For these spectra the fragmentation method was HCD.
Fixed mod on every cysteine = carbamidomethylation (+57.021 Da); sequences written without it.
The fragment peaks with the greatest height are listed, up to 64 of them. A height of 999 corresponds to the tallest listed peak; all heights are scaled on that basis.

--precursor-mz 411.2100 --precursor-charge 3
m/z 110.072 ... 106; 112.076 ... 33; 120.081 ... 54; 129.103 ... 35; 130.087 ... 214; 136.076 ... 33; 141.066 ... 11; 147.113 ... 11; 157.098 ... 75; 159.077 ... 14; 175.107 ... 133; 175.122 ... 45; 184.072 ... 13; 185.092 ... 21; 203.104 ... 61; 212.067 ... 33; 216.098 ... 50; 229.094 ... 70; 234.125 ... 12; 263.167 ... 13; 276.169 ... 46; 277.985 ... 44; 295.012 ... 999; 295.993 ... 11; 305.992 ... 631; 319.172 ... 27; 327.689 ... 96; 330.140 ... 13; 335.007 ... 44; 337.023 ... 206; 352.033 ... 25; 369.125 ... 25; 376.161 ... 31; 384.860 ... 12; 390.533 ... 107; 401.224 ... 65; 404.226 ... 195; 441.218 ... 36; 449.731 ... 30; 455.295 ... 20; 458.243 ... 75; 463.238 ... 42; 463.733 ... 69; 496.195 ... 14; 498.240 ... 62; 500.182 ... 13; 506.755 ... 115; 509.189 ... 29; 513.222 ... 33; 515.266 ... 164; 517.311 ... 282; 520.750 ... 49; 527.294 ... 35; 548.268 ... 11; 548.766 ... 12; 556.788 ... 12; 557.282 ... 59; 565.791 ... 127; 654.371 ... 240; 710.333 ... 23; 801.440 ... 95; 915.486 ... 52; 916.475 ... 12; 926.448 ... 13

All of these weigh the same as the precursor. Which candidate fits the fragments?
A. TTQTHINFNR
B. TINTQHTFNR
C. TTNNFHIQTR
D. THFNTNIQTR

TTNNFHIQTR, labeled C.

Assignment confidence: 90%
What each peak is: 517.311 y(4); 654.371 y(5); 404.226 y(3); 515.266 y(8) 2+; 175.107 a(2); 565.791 y(9) 2+; 506.755 y(8)-NH3 2+; 110.072 immonium H; 327.689 y(5) 2+; 801.440 y(6); 458.243 y(7) 2+; 229.094 int(NN); 401.224 y(6) 2+; 203.104 b(2); 557.282 y(9)-NH3 2+; 120.081 immonium F; 915.486 y(7); 216.098 int(TN); 520.750 b(9)-NH3 2+; 276.169 y(2); 175.122 y(1); 513.222 int(NNFH); 376.161 int(NNF); 449.731 y(7)-NH3 2+; 319.172 y(5)-NH3 2+; 185.092 b(2)-H2O; 330.140 int(TNN); 556.788 y(9)-H2O 2+